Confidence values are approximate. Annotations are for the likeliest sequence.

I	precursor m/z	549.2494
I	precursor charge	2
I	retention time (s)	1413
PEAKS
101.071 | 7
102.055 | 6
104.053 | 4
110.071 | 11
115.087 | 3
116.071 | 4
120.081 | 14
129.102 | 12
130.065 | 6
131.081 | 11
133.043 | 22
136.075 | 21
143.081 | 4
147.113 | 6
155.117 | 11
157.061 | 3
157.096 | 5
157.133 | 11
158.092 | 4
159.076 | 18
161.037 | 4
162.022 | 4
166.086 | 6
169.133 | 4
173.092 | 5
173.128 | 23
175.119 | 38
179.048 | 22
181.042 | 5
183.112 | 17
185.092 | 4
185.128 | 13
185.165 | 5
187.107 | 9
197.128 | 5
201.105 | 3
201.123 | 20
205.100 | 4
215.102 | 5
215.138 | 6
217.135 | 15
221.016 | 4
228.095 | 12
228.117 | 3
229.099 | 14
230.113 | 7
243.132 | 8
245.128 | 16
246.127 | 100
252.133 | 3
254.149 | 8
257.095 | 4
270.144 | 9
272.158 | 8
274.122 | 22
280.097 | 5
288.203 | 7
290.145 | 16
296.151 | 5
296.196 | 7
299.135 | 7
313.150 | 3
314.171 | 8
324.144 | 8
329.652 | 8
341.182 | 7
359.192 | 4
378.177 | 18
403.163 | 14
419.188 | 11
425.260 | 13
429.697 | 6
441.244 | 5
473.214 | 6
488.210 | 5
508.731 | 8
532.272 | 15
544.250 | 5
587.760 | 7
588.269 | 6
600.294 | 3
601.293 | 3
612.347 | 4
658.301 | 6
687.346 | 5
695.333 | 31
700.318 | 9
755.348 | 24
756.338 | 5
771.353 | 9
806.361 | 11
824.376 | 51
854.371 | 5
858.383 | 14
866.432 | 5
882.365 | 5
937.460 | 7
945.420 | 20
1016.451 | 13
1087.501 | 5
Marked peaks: y1 at 175.119 | y2 at 290.145 | y3 at 419.188 | y4 at 532.272 | y5 at 695.333 | y6 at 824.376 | y7 at 937.460 | b2 at 274.122 | b3 at 403.163 | y1-NH3 at 158.092 | y6-H2O at 806.361 | a1 at 133.043 | a2 at 246.127 | imm E at 102.055 | imm Y at 136.075
Matches:
  C(cam)LEYLEDR [0.99]
PTMs: carbamidomethylation on C1 | Molecular formula: C46H72N12O17S | Calculated monoisotopic mass: 1096.4859 Da | Precursor error: -1.5 ppm | Matched intensity: 35% | Cleavages seen: 7 of 7 | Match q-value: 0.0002 | Precursor neutral mass: 1096.484 Da
Likely interfering peptide: LSSALSAASSAC(cam)DHIR/3 at m/z 549.27, with b2 at 201.123 | y2 at 288.203 | b4 at 359.192 | y3 at 425.260 | y5 at 700.318 | y6 at 771.353 | y7 at 858.383 | y8 at 945.420 | y9 at 1016.451

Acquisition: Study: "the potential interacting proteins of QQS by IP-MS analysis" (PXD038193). Biological source: Arabidopsis thaliana. Sample details: material: anthers; time: flower stage 12-15; genotype: wild type; extract: anti-FLAG immunoprecipitation. The protein sample was treated with trypsin for digestion. Fragmentation was carried out by HCD, with LTQ as the instrument.